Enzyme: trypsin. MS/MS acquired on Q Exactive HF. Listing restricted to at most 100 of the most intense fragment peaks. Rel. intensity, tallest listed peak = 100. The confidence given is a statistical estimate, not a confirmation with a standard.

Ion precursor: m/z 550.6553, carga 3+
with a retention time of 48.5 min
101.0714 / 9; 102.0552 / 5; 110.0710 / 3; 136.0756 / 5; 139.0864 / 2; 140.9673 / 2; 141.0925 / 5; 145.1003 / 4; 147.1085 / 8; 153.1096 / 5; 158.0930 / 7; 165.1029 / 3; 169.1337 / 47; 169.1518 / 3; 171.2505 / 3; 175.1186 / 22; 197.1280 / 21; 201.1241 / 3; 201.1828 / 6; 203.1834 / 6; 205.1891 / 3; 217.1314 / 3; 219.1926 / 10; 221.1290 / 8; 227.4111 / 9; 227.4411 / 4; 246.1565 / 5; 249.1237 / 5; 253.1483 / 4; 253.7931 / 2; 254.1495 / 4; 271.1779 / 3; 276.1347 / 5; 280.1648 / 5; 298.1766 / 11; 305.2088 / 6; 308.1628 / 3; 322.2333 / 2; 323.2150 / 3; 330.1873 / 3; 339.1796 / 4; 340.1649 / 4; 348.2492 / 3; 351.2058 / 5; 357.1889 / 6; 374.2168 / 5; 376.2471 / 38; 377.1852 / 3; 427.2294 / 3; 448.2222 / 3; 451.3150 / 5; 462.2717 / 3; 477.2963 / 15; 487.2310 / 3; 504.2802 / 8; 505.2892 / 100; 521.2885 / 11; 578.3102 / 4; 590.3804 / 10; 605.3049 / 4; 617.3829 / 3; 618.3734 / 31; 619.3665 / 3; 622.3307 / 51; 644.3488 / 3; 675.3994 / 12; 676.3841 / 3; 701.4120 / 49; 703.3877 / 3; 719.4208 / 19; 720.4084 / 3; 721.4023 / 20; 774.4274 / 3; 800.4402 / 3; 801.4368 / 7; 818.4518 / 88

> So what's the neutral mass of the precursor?
The expression (m/z − 1.00728) × 3 evaluates to 1648.944 Da.

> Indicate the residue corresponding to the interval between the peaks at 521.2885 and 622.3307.
With a residue mass of 101.0477, threonine (T) matches the gap of 101.0422.

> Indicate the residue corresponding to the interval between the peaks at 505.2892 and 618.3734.
Between the peaks lies a gap of 113.0842, matching leucine or isoleucine (L/I), for which the residue mass is 113.0841.

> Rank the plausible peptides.
(+304.21)-AEITIPVTFQAR, 99%

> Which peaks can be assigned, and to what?
175.1186	y1+
246.1565	y2+
374.2168	y3+
521.2885	y4+
622.3307	y5+
721.4023	y6+
818.4518	y7+
376.2471	b1+
505.2892	b2+
618.3734	b3+
719.4208	b4+
158.0930	y1-NH3+
357.1889	y3-NH3+
605.3049	y5-NH3+
703.3877	y6-H2O+
800.4402	y7-H2O+
801.4368	y7-NH3+
701.4120	b4-H2O+
348.2492	a1+
477.2963	a2+
590.3804	a3+
169.1337	int(PV-CO)
197.1280	int(PV)
201.1241	int(VT)
221.1290	int(TF-CO)
249.1237	int(TF)
276.1347	int(FQ)
280.1648	int(PVT-H2O)
298.1766	int(PVT)
448.2222	int(TFQA)
101.0714	immonium Q
102.0552	immonium E

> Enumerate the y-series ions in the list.
y1, y2, y3, y4, y5, y6 and y7.

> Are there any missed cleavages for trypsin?
Missed cleavages: none.

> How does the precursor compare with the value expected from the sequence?
The m/z calculates to 550.6558, so the error is -0.9 ppm.

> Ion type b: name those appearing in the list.
b1, b2, b3 and b4.